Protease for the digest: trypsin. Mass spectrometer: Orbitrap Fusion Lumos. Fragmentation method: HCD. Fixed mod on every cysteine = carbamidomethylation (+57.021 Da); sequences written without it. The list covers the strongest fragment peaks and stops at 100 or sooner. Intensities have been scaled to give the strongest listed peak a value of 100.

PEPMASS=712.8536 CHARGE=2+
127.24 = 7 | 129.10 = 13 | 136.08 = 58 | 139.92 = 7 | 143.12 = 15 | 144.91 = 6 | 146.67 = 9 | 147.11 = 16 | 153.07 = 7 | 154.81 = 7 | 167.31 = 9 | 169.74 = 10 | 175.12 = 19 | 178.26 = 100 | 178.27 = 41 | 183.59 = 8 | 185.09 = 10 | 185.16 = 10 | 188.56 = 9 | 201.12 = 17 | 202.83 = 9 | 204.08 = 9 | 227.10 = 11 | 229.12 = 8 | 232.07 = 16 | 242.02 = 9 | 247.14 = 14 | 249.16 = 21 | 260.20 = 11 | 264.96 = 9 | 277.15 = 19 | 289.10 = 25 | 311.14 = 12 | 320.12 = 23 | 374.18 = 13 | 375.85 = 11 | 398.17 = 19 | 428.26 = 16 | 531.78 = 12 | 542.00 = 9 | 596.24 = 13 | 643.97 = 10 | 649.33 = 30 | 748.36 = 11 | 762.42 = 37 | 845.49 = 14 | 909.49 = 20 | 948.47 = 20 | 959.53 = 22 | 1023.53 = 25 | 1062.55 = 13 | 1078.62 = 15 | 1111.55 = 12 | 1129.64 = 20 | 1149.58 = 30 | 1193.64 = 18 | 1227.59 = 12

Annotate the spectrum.
- y6, 762.42
- y5, 649.33
- y8, 1023.53
- b3, 289.10
- y8-64, 959.53
- y10-64, 1129.64
- y7, 909.49
- y1, 175.12
- y10, 1193.64
- b2, 232.07
- y7-64, 845.49
- a2, 204.08

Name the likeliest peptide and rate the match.
- ACGLNFIDLM[Oxidation]VR (near certain, 99%)

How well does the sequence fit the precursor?
m/z calculated: 712.8549. Resulting error: -1.8 ppm.